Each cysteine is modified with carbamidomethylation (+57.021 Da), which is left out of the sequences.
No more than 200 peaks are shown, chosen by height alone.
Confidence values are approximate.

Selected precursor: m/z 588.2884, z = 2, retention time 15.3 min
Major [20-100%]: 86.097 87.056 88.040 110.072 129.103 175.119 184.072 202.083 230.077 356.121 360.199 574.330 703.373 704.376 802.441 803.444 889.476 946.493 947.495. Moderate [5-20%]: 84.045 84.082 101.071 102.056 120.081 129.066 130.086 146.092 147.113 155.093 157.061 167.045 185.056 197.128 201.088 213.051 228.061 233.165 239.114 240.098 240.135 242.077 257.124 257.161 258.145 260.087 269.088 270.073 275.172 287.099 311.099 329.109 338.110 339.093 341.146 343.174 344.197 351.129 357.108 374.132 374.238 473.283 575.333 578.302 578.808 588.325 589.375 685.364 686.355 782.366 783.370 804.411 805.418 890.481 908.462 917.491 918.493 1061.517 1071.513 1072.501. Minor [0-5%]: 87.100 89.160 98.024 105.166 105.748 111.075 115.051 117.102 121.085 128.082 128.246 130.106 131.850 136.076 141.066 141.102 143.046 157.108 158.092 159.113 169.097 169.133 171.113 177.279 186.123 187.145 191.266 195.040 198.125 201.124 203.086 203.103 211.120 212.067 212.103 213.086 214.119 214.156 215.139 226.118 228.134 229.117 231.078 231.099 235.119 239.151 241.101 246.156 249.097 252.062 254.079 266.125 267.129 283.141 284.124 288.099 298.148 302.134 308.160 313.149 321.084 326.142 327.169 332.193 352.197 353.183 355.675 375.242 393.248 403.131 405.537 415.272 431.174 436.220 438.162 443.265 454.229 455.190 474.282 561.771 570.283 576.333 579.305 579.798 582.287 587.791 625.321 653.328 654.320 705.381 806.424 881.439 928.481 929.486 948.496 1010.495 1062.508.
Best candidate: NDGSVETINAR (0.99)
Modifications: none
Theoretical neutral mass: 1174.5578 Da
Mass error: +3.8 ppm
Matched intensity: 57%
Backbone bonds with an ion: 10 of 10
Measured neutral mass: 1174.562 Da
Fragment ions: 84.05 imm E-18 | 86.10 imm L/I | 87.06 a(1) | 87.10 imm L/I iso1 | 88.04 imm D | 102.06 imm E | 157.11 y(1)-18 | 158.09 y(1)-17 | 175.12 y(1) | 187.15 int TI-28 | 197.13 int TI-18 | 201.12 int VE-28 | 202.08 a(2) | 203.09 a(2) iso1 | 203.10 int ET-28 | 212.07 b(2)-18 | 213.05 b(2)-17 | 213.09 int ET-18 | 215.14 int TI | 228.13 int IN | 229.12 int VE | 230.08 b(2) | 231.08 b(2) iso1 | 231.10 int ET | 242.08 int DGS-18 | 246.16 y(2) | 260.09 int DGS | 269.09 b(3)-18 | 270.07 b(3)-17 | 287.10 b(3) | 288.10 b(3) iso1 | 343.17 y(3)-17 | 356.12 b(4)-18 | 357.11 b(4)-17 | 360.20 y(3) | 374.13 b(4) | 455.19 b(5)-18 | 473.28 y(4) | 474.28 y(4) iso1 | 574.33 y(5) | 575.33 y(5) iso1 | 576.33 y(5) iso2 | 685.36 y(6)-18 | 686.36 y(6)-17 | 703.37 y(6) | 704.38 y(6) iso1 | 705.38 y(6) iso2 | 802.44 y(7) | 803.44 y(7) iso1 | 889.48 y(8) | 890.48 y(8) iso1 | 928.48 y(9)-18 | 929.49 y(9)-18 iso1 | 946.49 y(9) | 947.50 y(9) iso1 | 948.50 y(9) iso2 | 1061.52 y(10)

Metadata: Proteolytic enzyme: trypsin. Fragmentation | HCD.